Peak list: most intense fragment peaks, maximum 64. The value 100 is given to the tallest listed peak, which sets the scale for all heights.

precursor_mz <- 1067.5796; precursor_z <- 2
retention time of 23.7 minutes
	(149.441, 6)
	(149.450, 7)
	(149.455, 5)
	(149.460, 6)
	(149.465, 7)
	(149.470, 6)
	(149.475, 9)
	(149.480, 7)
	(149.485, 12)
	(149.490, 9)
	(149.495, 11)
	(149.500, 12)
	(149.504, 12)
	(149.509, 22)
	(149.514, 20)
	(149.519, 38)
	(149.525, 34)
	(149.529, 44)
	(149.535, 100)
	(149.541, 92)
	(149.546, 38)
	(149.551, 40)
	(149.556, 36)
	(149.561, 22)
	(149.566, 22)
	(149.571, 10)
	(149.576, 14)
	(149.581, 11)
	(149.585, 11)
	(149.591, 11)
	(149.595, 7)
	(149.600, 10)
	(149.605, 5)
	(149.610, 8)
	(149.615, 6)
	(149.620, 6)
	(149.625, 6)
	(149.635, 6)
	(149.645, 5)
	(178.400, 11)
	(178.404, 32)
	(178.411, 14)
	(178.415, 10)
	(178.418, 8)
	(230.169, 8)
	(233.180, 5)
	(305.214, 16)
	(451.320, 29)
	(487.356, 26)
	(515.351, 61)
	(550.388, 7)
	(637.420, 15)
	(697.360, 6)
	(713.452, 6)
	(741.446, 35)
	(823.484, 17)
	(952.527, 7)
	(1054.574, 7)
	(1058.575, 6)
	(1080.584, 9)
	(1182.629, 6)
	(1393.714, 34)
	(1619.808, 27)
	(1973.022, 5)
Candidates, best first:
#1 (+304.21)-PLPEPSEQEGESVK(+304.21): secure, 99%
Modifications: a TMTpro tag on the N-terminus and a TMTpro tag on K14; Elemental formula: C81[13C]14H154N18[15N]4O32; Monoisotopic mass: 2133.1451 Da; Mass error: -0.2 ppm; Matched intensity: 28%; Bonds covered: 8 of 13; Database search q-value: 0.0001; Order not fixed by the main ion series: P1-L2, P3-E4, P5-E7, G10-E11
Labelled peaks: 305.214 is whole tag; 451.320 is y1+; 487.356 is a2+; 515.351 is b2+; 550.388 is y2+; 637.420 is y3+; 697.360 is y10++; 713.452 is a4+; 741.446 is b4+; 823.484 is y5+; 952.527 is y6+; 1054.574 is b7+; 1058.575 is prec-H2O++; 1080.584 is y7+; 1182.629 is b8+; 1393.714 is y10+; 1619.808 is y12+

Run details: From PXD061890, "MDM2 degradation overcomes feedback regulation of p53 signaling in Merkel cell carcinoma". Sample species: Homo sapiens. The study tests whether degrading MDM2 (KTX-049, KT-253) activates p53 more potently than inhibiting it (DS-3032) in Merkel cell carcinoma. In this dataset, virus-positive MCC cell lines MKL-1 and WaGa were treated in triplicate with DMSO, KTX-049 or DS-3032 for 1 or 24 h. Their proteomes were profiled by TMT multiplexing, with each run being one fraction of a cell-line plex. Enzymatic digestion was performed using trypsin. These are HCD spectra acquired on Orbitrap Fusion Lumos.